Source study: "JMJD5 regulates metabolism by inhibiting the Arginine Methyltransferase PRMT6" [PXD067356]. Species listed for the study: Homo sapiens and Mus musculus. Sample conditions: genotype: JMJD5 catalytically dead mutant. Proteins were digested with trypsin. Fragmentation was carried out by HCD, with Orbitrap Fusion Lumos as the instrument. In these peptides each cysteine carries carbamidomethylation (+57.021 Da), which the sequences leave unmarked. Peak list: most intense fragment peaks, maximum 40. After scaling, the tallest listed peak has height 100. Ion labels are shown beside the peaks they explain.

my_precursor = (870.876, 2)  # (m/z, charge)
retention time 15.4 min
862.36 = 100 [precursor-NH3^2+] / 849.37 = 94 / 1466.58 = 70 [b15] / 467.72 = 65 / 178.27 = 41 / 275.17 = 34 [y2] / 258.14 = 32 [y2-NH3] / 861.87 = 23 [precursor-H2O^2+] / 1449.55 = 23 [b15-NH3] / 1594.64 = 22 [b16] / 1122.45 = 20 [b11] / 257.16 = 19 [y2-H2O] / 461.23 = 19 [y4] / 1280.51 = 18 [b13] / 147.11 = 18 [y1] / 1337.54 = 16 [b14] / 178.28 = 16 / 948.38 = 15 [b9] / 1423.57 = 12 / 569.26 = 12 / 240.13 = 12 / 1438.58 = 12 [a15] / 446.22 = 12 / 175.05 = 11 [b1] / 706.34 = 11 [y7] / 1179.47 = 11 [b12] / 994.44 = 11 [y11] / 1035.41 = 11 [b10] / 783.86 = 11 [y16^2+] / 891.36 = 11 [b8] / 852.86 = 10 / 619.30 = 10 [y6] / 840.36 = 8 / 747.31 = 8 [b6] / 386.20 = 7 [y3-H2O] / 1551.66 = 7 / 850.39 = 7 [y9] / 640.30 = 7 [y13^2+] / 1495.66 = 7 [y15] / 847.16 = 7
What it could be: {"[Carbamyl]-MASEREGSGSSGTGEQK": 0.90}
PTMs: carbamylation on the N-terminus | Molecular formula: C65H109N23O31S | Calculated monoisotopic mass: 1739.7381 Da | Bonds covered: 13 of 16 | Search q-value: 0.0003 | Order not fixed by the main ion series: S3-E4, R5-E6, G7-S8